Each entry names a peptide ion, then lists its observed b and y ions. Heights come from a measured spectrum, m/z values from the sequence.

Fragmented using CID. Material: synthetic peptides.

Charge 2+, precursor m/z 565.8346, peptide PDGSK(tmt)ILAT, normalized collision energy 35
- mass 213.087 | ab 6 | annotation b(2)
- mass 270.108 | ab 3 | annotation b(3)
- mass 357.140 | ab 3 | annotation b(4)
- mass 357.703 | ab 23 | annotation b(5)^2
- mass 387.768 | ab 1 | annotation y(5)^2
- mass 414.245 | ab 36 | annotation b(6)^2
- mass 417.271 | ab 2 | annotation y(4)
- mass 459.795 | ab 4 | annotation y(7)^2
- mass 470.787 | ab 53 | annotation b(7)^2
- mass 506.305 | ab 100 | annotation b(8)^2
- mass 517.308 | ab 4 | annotation y(8)^2
- mass 714.398 | ab 9 | annotation b(5)
- mass 774.529 | ab 2 | annotation y(5)
- mass 827.482 | ab 12 | annotation b(6)
- mass 861.561 | ab 1 | annotation y(6)
- mass 918.582 | ab 3 | annotation y(7)
- mass 940.567 | ab 3 | annotation b(7)
- mass 1011.604 | ab 1 | annotation b(8)
- mass 1033.609 | ab 1 | annotation y(8)

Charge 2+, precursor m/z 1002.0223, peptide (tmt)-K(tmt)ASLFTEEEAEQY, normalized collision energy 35
- mass 310.140 | ab 1 | annotation y(2)
- mass 553.852 | ab 7 | annotation b(6)^2
- mass 587.428 | ab 9 | annotation b(1)
- mass 618.374 | ab 23 | annotation b(7)^2
- mass 658.465 | ab 5 | annotation b(2)
- mass 682.895 | ab 42 | annotation b(8)^2
- mass 745.497 | ab 6 | annotation b(3)
- mass 747.416 | ab 100 | annotation b(9)^2
- mass 768.305 | ab 3 | annotation y(6)
- mass 782.935 | ab 59 | annotation b(10)^2
- mass 847.456 | ab 97 | annotation b(11)^2
- mass 858.581 | ab 14 | annotation b(4)
- mass 897.347 | ab 7 | annotation y(7)
- mass 911.485 | ab 82 | annotation b(12)^2
- mass 1005.650 | ab 11 | annotation b(5)
- mass 1106.697 | ab 8 | annotation b(6)
- mass 1235.740 | ab 14 | annotation b(7)
- mass 1364.783 | ab 12 | annotation b(8)
- mass 1493.825 | ab 13 | annotation b(9)
- mass 1564.862 | ab 11 | annotation b(10)
- mass 1693.905 | ab 13 | annotation b(11)

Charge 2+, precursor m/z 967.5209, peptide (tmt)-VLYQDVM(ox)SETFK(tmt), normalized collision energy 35
- mass 329.239 | ab 20 | annotation b(1)
- mass 376.276 | ab 21 | annotation y(1)
- mass 442.323 | ab 28 | annotation b(2)
- mass 523.344 | ab 13 | annotation y(2)
- mass 605.386 | ab 22 | annotation b(3)
- mass 624.392 | ab 29 | annotation y(3)
- mass 733.445 | ab 38 | annotation b(4)
- mass 753.434 | ab 13 | annotation y(4)
- mass 803.405 | ab 9 | annotation y(11)^2
- mass 840.466 | ab 27 | annotation y(5)
- mass 848.472 | ab 100 | annotation b(5)
- mass 947.540 | ab 29 | annotation b(6)
- mass 987.502 | ab 12 | annotation y(6)
- mass 1086.570 | ab 31 | annotation y(7)
- mass 1094.575 | ab 8 | annotation b(7)
- mass 1181.607 | ab 4 | annotation b(8)
- mass 1201.597 | ab 15 | annotation y(8)
- mass 1310.650 | ab 10 | annotation b(9)
- mass 1329.656 | ab 12 | annotation y(9)
- mass 1411.698 | ab 4 | annotation b(10)
- mass 1492.719 | ab 14 | annotation y(10)
- mass 1558.766 | ab 5 | annotation b(11)
- mass 1605.803 | ab 13 | annotation y(11)

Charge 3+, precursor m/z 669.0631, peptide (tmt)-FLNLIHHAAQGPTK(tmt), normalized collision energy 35
- mass 376.276 | ab 9 | annotation y(1)
- mass 377.239 | ab 4 | annotation b(1)
- mass 477.323 | ab 3 | annotation y(2)
- mass 484.300 | ab 25 | annotation b(6)^2
- mass 490.323 | ab 3 | annotation b(2)
- mass 519.798 | ab 37 | annotation y(8)^2
- mass 552.829 | ab 61 | annotation b(7)^2
- mass 574.376 | ab 42 | annotation y(3)
- mass 588.328 | ab 100 | annotation y(9)^2
- mass 604.366 | ab 8 | annotation b(3)
- mass 623.867 | ab 61 | annotation b(9)^2
- mass 631.398 | ab 60 | annotation y(4)
- mass 644.870 | ab 8 | annotation y(10)^2
- mass 687.896 | ab 62 | annotation b(10)^2
- mass 701.412 | ab 2 | annotation y(11)^2
- mass 716.407 | ab 53 | annotation b(11)^2
- mass 717.450 | ab 30 | annotation b(4)
- mass 758.433 | ab 3 | annotation y(12)^2
- mass 759.456 | ab 22 | annotation y(5)
- mass 814.975 | ab 3 | annotation y(13)^2
- mass 815.457 | ab 7 | annotation b(13)^2
- mass 830.534 | ab 88 | annotation b(5)
- mass 901.530 | ab 33 | annotation y(7)
- mass 967.593 | ab 46 | annotation b(6)
- mass 1038.589 | ab 3 | annotation y(8)
- mass 1104.652 | ab 1 | annotation b(7)
- mass 1175.689 | ab 1 | annotation b(8)

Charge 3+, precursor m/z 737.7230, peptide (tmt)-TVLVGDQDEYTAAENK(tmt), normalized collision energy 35
- mass 331.218 | ab 5 | annotation b(1)
- mass 376.276 | ab 33 | annotation y(1)
- mass 381.221 | ab 5 | annotation y(5)^2
- mass 430.286 | ab 13 | annotation b(2)
- mass 431.745 | ab 5 | annotation y(6)^2
- mass 490.319 | ab 97 | annotation y(2)
- mass 513.277 | ab 8 | annotation y(7)^2
- mass 543.370 | ab 21 | annotation b(3)
- mass 577.798 | ab 5 | annotation y(8)^2
- mass 619.361 | ab 100 | annotation y(3)
- mass 635.312 | ab 10 | annotation y(9)^2
- mass 642.439 | ab 56 | annotation b(4)
- mass 690.398 | ab 97 | annotation y(4)
- mass 699.460 | ab 5 | annotation b(5)
- mass 761.435 | ab 77 | annotation y(5)
- mass 785.365 | ab 5 | annotation y(12)^2
- mass 814.487 | ab 10 | annotation b(6)
- mass 834.899 | ab 3 | annotation y(13)^2
- mass 862.483 | ab 38 | annotation y(6)
- mass 891.441 | ab 8 | annotation y(14)^2
- mass 942.546 | ab 15 | annotation b(7)
- mass 1025.547 | ab 5 | annotation y(7)
- mass 1057.573 | ab 13 | annotation b(8)
- mass 1186.615 | ab 31 | annotation b(9)
- mass 1349.679 | ab 18 | annotation b(10)
- mass 1450.726 | ab 5 | annotation b(11)
- mass 1521.763 | ab 3 | annotation b(12)

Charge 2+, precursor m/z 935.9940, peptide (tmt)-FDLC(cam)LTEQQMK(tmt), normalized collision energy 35
- mass 376.276 | ab 38 | annotation y(1)
- mass 377.239 | ab 27 | annotation b(1)
- mass 492.266 | ab 100 | annotation b(2)
- mass 507.316 | ab 43 | annotation y(2)
- mass 605.350 | ab 21 | annotation b(3)
- mass 633.823 | ab 3 | annotation y(8)^2
- mass 635.375 | ab 48 | annotation y(3)
- mass 690.365 | ab 8 | annotation y(9)^2
- mass 747.878 | ab 8 | annotation y(10)^2
- mass 763.433 | ab 33 | annotation y(4)
- mass 765.380 | ab 35 | annotation b(4)
- mass 878.464 | ab 52 | annotation b(5)
- mass 892.476 | ab 40 | annotation y(5)
- mass 979.512 | ab 27 | annotation b(6)
- mass 993.524 | ab 44 | annotation y(6)
- mass 1106.608 | ab 35 | annotation y(7)
- mass 1108.555 | ab 30 | annotation b(7)
- mass 1236.613 | ab 16 | annotation b(8)
- mass 1266.638 | ab 38 | annotation y(8)
- mass 1364.672 | ab 30 | annotation b(9)
- mass 1379.722 | ab 52 | annotation y(9)
- mass 1494.749 | ab 22 | annotation y(10)
- mass 1495.712 | ab 33 | annotation b(10)

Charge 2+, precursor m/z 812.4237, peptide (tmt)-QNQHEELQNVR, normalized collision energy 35
- mass 274.187 | ab 10 | annotation y(2)
- mass 358.229 | ab 24 | annotation b(1)
- mass 388.230 | ab 15 | annotation y(3)
- mass 433.720 | ab 6 | annotation b(5)^2
- mass 444.233 | ab 8 | annotation y(7)^2
- mass 472.272 | ab 21 | annotation b(2)
- mass 498.241 | ab 35 | annotation b(6)^2
- mass 512.762 | ab 2 | annotation y(8)^2
- mass 516.289 | ab 19 | annotation y(4)
- mass 554.783 | ab 27 | annotation b(7)^2
- mass 600.330 | ab 43 | annotation b(3)
- mass 618.812 | ab 38 | annotation b(8)^2
- mass 629.373 | ab 91 | annotation y(5)
- mass 633.813 | ab 19 | annotation y(10)^2
- mass 675.834 | ab 73 | annotation b(9)^2
- mass 725.368 | ab 60 | annotation b(10)^2
- mass 737.389 | ab 65 | annotation b(4)
- mass 758.416 | ab 100 | annotation y(6)
- mass 866.432 | ab 51 | annotation b(5)
- mass 887.458 | ab 45 | annotation y(7)
- mass 995.474 | ab 56 | annotation b(6)
- mass 1024.517 | ab 58 | annotation y(8)
- mass 1108.558 | ab 26 | annotation b(7)
- mass 1152.576 | ab 15 | annotation y(9)
- mass 1236.617 | ab 15 | annotation b(8)
- mass 1266.619 | ab 34 | annotation y(10)
- mass 1350.660 | ab 31 | annotation b(9)
- mass 1449.728 | ab 43 | annotation b(10)

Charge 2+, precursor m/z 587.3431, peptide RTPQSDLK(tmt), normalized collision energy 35
- mass 258.156 | ab 4 | annotation b(2)
- mass 376.276 | ab 14 | annotation y(1)
- mass 410.242 | ab 1 | annotation y(5)^2
- mass 458.769 | ab 12 | annotation y(6)^2
- mass 483.267 | ab 3 | annotation b(4)
- mass 489.360 | ab 100 | annotation y(2)
- mass 509.293 | ab 7 | annotation y(7)^2
- mass 570.299 | ab 29 | annotation b(5)
- mass 604.387 | ab 5 | annotation y(3)
- mass 685.326 | ab 86 | annotation b(6)
- mass 691.419 | ab 6 | annotation y(4)
- mass 798.410 | ab 4 | annotation b(7)
- mass 819.477 | ab 1 | annotation y(5)
- mass 916.530 | ab 20 | annotation y(6)
- mass 1017.578 | ab 26 | annotation y(7)

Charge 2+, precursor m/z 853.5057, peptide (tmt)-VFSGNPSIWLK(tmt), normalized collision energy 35
- mass 329.239 | ab 28 | annotation b(1)
- mass 376.276 | ab 47 | annotation y(1)
- mass 476.307 | ab 22 | annotation b(2)
- mass 486.808 | ab 1 | annotation y(6)^2
- mass 489.360 | ab 36 | annotation y(2)
- mass 563.339 | ab 17 | annotation b(3)
- mass 572.340 | ab 1 | annotation y(8)^2
- mass 620.361 | ab 16 | annotation b(4)
- mass 675.439 | ab 81 | annotation y(3)
- mass 689.390 | ab 3 | annotation y(10)^2
- mass 734.403 | ab 97 | annotation b(5)
- mass 788.523 | ab 16 | annotation y(4)
- mass 831.456 | ab 19 | annotation b(6)
- mass 875.555 | ab 10 | annotation y(5)
- mass 918.488 | ab 20 | annotation b(7)
- mass 972.608 | ab 100 | annotation y(6)
- mass 1031.572 | ab 49 | annotation b(8)
- mass 1086.651 | ab 13 | annotation y(7)
- mass 1143.672 | ab 20 | annotation y(8)
- mass 1217.652 | ab 27 | annotation b(9)
- mass 1230.704 | ab 32 | annotation y(9)
- mass 1330.736 | ab 35 | annotation b(10)
- mass 1377.773 | ab 48 | annotation y(10)

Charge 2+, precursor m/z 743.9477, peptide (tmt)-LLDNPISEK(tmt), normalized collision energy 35
- mass 343.254 | ab 16 | annotation b(1)
- mass 376.276 | ab 14 | annotation y(1)
- mass 456.338 | ab 11 | annotation b(2)
- mass 505.318 | ab 7 | annotation y(2)
- mass 571.365 | ab 100 | annotation b(3)
- mass 572.824 | ab 1 | annotation y(8)^2
- mass 592.350 | ab 19 | annotation y(3)
- mass 685.408 | ab 26 | annotation b(4)
- mass 705.434 | ab 5 | annotation y(4)
- mass 782.461 | ab 4 | annotation b(5)
- mass 802.487 | ab 34 | annotation y(5)
- mass 895.545 | ab 9 | annotation b(6)
- mass 916.530 | ab 80 | annotation y(6)
- mass 982.577 | ab 4 | annotation b(7)
- mass 1031.557 | ab 15 | annotation y(7)
- mass 1111.620 | ab 7 | annotation b(8)
- mass 1144.641 | ab 15 | annotation y(8)

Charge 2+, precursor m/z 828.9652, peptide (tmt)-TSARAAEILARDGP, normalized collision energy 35
- mass 331.218 | ab 1 | annotation b(1)
- mass 418.250 | ab 1 | annotation b(2)
- mass 444.220 | ab 1 | annotation y(4)
- mass 458.756 | ab 2 | annotation b(7)^2
- mass 515.257 | ab 2 | annotation y(5)
- mass 571.840 | ab 3 | annotation b(9)^2
- mass 607.359 | ab 4 | annotation b(10)^2
- mass 620.344 | ab 1 | annotation y(12)^2
- mass 628.341 | ab 3 | annotation y(6)
- mass 645.388 | ab 3 | annotation b(4)
- mass 663.860 | ab 11 | annotation y(13)^2
- mass 685.409 | ab 16 | annotation b(11)^2
- mass 716.425 | ab 1 | annotation b(5)
- mass 741.425 | ab 18 | annotation y(7)
- mass 742.923 | ab 100 | annotation b(12)^2
- mass 771.433 | ab 17 | annotation b(13)^2
- mass 787.462 | ab 2 | annotation b(6)
- mass 916.505 | ab 13 | annotation b(7)
- mass 941.505 | ab 2 | annotation y(9)
- mass 1012.542 | ab 8 | annotation y(10)
- mass 1029.589 | ab 2 | annotation b(8)
- mass 1142.673 | ab 3 | annotation b(9)
- mass 1213.710 | ab 3 | annotation b(10)

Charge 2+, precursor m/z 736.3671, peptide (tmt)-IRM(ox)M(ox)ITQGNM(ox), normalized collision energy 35
- mass 499.355 | ab 9 | annotation b(2)
- mass 565.244 | ab 27 | annotation y(9)^2
- mass 566.224 | ab 18 | annotation y(5)
- mass 568.312 | ab 18 | annotation b(7)^2
- mass 596.823 | ab 18 | annotation b(8)^2
- mass 653.844 | ab 100 | annotation b(9)^2
- mass 906.510 | ab 18 | annotation b(5)
- mass 1007.558 | ab 18 | annotation b(6)
- mass 1129.480 | ab 9 | annotation y(9)
- mass 1135.616 | ab 18 | annotation b(7)